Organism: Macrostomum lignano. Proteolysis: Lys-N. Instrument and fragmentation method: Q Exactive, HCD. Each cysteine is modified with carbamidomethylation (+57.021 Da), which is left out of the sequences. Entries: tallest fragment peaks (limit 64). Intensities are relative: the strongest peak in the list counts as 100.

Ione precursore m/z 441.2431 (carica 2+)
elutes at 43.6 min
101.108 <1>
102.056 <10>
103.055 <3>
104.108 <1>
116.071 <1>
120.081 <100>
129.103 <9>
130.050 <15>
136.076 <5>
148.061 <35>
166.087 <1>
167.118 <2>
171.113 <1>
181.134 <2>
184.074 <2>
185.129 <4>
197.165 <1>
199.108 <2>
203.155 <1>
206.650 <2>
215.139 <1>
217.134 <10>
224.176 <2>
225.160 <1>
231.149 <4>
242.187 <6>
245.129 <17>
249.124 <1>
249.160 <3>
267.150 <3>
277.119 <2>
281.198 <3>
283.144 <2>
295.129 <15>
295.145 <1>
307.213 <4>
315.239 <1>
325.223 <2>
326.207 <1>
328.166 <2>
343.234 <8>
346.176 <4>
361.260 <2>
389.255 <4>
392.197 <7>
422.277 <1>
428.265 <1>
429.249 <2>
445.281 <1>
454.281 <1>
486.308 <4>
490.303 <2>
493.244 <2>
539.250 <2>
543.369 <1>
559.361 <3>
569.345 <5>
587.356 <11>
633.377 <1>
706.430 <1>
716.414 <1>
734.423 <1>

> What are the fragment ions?
148.06 y1+
295.13 y2+
539.25 y4+
242.19 b2+
343.23 b3+
587.36 b5+
734.42 b6+
130.05 y1-H2O+
277.12 y2-H2O+
224.18 b2-H2O+
225.16 b2-NH3+
325.22 b3-H2O+
326.21 b3-NH3+
422.28 b4-H2O+
569.35 b5-H2O+
716.41 b6-H2O+
101.11 a1+
315.24 a3+
559.36 a5+
706.43 a6+
171.11 TP-CO internal
199.11 TP internal
215.14 LT internal
217.13 PF-CO internal
245.13 PF internal
267.15 FF-CO internal
295.15 FF internal
328.17 TPF-H2O internal
346.18 TPF internal
392.20 PFF internal
493.24 TPFF internal
102.06 imm. E
120.08 imm. F

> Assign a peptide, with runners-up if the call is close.
KLTPFFE
Conf.: 0.99

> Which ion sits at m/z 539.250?
m/z 539.250 is due to y4+, that is, the last 4 residues (PFFE), charge 1+.